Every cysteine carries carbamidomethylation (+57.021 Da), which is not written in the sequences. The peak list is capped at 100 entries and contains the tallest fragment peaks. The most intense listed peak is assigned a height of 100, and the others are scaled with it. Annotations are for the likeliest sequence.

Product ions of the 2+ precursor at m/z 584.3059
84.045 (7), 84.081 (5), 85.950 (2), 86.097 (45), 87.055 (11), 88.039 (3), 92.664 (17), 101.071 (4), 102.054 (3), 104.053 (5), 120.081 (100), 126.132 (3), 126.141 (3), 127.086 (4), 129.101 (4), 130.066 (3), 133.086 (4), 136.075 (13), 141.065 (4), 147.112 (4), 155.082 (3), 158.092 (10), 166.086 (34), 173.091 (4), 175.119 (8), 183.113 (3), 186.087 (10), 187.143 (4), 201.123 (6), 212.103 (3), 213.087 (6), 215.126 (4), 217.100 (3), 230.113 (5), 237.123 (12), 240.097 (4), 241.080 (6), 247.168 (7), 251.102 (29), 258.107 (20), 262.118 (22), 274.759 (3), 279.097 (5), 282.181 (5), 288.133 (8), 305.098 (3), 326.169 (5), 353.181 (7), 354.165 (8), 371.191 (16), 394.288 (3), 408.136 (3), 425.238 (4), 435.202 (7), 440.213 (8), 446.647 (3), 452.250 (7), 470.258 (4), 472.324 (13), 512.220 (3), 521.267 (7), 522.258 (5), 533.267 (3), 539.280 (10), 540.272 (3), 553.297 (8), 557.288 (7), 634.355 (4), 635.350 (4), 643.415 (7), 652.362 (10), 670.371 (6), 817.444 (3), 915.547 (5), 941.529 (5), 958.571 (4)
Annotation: 84.045 imm. E-H2O, 86.097 imm. L/I, 87.055 imm. N, 101.071 a1, 102.054 imm. E, 120.081 imm. F, 158.092 int(NA-CO), 166.086 y1, 183.113 int(SL-H2O), 186.087 int(NA), 201.123 int(SL), 230.113 a2, 237.123 y2, 240.097 b2-H2O, 241.080 b2-NH3, 258.107 b2, 262.118 int(FN), 353.181 b3-H2O, 354.165 b3-NH3, 371.191 b3, 452.250 b4-H2O, 470.258 b4, 539.280 b5-H2O, 540.272 b5-NH3, 557.288 b5, 652.362 b6-H2O, 670.371 b6, 817.444 b7
Rank 1: QEIVSLFNAF
Reliability: almost certain
Formula: C55H82N12O16
Intensity explained: 59%
Cleavages seen: 8 of 9
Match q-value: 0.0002
Protein: ERO1-like protein alpha (ERO1A, Q96HE7)
Cleavage: one end was not made by the enzyme
Order not shown by the fragments: Q1-E2

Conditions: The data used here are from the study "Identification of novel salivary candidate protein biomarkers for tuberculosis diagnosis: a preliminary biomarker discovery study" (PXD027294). This one is from Homo sapiens. Sample conditions: material: saliva. Proteins were digested with trypsin. Acquired on Q Exactive with HCD.